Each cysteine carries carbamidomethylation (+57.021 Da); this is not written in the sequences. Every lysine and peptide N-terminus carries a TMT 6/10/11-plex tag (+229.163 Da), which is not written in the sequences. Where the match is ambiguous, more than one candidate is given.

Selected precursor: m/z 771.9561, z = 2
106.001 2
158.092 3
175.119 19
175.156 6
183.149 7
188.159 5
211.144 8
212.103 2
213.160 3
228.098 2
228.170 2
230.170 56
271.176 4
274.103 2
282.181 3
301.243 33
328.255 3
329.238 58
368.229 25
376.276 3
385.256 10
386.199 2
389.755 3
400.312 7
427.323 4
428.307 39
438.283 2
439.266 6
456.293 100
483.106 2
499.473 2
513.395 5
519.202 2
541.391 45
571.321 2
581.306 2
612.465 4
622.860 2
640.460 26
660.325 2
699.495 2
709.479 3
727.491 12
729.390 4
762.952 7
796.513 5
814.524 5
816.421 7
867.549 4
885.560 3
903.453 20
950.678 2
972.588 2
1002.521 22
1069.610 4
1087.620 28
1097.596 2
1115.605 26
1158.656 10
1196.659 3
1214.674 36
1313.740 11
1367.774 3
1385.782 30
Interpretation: VVLVSSASDAPLR (0.99)
Calculated mass: 1541.8980 Da | Precursor error: -0.2 ppm | Intensity explained: 88% | Observed mass: 1541.898 Da
Explained peaks:
106.001 2 ?
158.092 3 y1-17
175.119 19 y1
175.156 6 ?
183.149 7 PL-28 internal
188.159 5 ?
211.144 8 PL internal
212.103 2 ?
213.160 3 VL internal
228.098 2 ?
228.170 2 ?
230.170 56 intact tag
271.176 4 y2-17
274.103 2 ASD internal
282.181 3 APL internal
301.243 33 a1
328.255 3 ?
329.238 58 b1
368.229 25 y3-17
376.276 3 ?
385.256 10 y3
386.199 2 ?
389.755 3 ?
400.312 7 a2
427.323 4 ?
428.307 39 b2
438.283 2 y4-18
439.266 6 y4-17
456.293 100 y4
483.106 2 ?
499.473 2 ?
513.395 5 a3
519.202 2 ?
541.391 45 b3
571.321 2 y5
581.306 2 ?
612.465 4 a4
622.860 2 ?
640.460 26 b4
660.325 2 ?
699.495 2 a5
709.479 3 b5-18
727.491 12 b5
729.390 4 y7
762.952 7 p-18^2+
796.513 5 b6-18
814.524 5 b6
816.421 7 y8
867.549 4 b7-18
885.560 3 b7
903.453 20 y9
950.678 2 ?
972.588 2 b8
1002.521 22 y10
1069.610 4 b9-18
1087.620 28 b9
1097.596 2 y11-18
1115.605 26 y11
1158.656 10 b10
1196.659 3 y12-18
1214.674 36 y12
1313.740 11 ?
1367.774 3 ?
1385.782 30 ?

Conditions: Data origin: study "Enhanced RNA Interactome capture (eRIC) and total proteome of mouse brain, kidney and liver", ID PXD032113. Sample source (organism): Mus musculus. Experimental condition: strain: C57BL/6J; genotype: wild type. Proteolysis was carried out with trypsin. The spectra were recorded on Orbitrap Fusion Lumos.